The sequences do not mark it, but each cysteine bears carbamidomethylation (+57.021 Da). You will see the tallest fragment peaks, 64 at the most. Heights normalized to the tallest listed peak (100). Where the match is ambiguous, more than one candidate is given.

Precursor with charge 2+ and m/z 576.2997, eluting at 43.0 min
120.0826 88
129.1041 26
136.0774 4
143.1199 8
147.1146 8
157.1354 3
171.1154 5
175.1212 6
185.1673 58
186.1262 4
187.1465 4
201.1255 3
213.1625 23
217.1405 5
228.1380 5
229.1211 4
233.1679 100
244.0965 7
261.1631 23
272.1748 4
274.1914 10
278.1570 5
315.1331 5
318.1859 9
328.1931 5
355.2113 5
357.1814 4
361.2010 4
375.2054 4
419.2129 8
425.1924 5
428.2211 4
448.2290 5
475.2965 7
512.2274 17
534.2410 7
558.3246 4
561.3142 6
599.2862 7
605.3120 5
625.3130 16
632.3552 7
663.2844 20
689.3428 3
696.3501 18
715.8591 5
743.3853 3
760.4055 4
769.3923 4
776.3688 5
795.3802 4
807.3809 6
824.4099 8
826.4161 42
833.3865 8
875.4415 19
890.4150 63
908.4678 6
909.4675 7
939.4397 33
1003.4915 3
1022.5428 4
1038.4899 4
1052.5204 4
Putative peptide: VLDQALSM[+15.9949]MK
Match probability: 0.95
Mods: oxidation on M8
Formula: C48H86N12O16S2
Monoisotopic mass: 1150.5726 Da
Intensity explained: 35%
Backbone bonds with an ion: 9 of 9
Source protein: PTS sugar transporter subunit IIB (RAK27_08310, A0AAW9K8Q3)
Protein's organism: Carnobacterium maltaromaticum
Observed mass: 1150.585 Da
Stretches of unproven order: none
Fragment matches: 129.10 y1-H2O | 147.11 y1 | 185.17 a2 | 213.16 b2 | 278.16 y2 | 315.13 internal DQA | 328.19 b3 | 357.18 internal LDQ | 425.19 y3 | 428.22 internal LDQA | 448.23 y4-CH4SO | 512.23 y4 | 561.31 y5-CH4SO | 625.31 y5 | 632.36 y6-CH4SO | 696.35 y6 | 807.38 y7-NH3 | 824.41 y7 | 875.44 y8-CH4SO | 939.44 y8 | 1052.52 y9
Apparently also in the isolation window: FLGGIEDM[+15.9949]PR [z=2] - 175.12 y1 | 261.16 b2 | 272.17 y2 | 318.19 b3 | 375.21 b4 | 419.21 y3 | 534.24 y4 | 663.28 y5 | 776.37 y6 | 890.42 y8

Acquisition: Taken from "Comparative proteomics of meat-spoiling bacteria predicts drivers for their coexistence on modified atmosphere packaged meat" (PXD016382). Recorded for this sample: material: bacterial cells; medium: meat simulation medium; time: exponential growth phase. The proteins underwent trypsin digestion. These are HCD spectra acquired on Q Exactive HF-X.